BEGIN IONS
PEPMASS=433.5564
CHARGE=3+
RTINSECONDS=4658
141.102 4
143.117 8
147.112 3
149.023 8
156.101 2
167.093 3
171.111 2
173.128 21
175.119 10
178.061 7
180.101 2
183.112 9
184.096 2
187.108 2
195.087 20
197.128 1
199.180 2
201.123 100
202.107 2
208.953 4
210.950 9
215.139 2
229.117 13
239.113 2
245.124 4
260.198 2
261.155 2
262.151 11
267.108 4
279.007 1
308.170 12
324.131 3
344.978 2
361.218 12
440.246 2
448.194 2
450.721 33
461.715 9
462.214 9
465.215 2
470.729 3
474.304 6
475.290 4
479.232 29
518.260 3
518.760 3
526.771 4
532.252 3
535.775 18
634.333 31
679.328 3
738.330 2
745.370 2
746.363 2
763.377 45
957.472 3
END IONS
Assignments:
mz,ion
175.119,y1
262.151,y2
361.218,y3
474.304,y4
634.333,y5
763.377,y6
450.721,y7^2+
479.232,y8^2+
535.775,y9^2+
229.117,b2
245.124,y2-17
745.370,y6-18
526.771,y9-18^2+
201.123,a2
143.117,internal LG-28
167.093,internal GH-28
171.111,internal LG
187.108,internal VS
195.087,internal GH
239.113,internal HE-28
267.108,internal HE
308.170,internal LGH
324.131,internal GHE
Proposed sequence: DLLGHEC[+57.0215]IVSR
P(correct): 99%
Protein: Transcriptional regulator, LysR family (lysR, Q6MPF3) | Residues: 186-196 | Residues whose order the peaks leave open: D1-L2

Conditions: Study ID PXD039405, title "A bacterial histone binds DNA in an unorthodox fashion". Conditions of this sample: organism: Bdellovibrio bacteriovorus; material: cells; extract: whole cell extract; method: Q Exactive, HCD, 120 min gradient. The peptides come from proteins digested with trypsin. The experiment used HCD for fragmentation.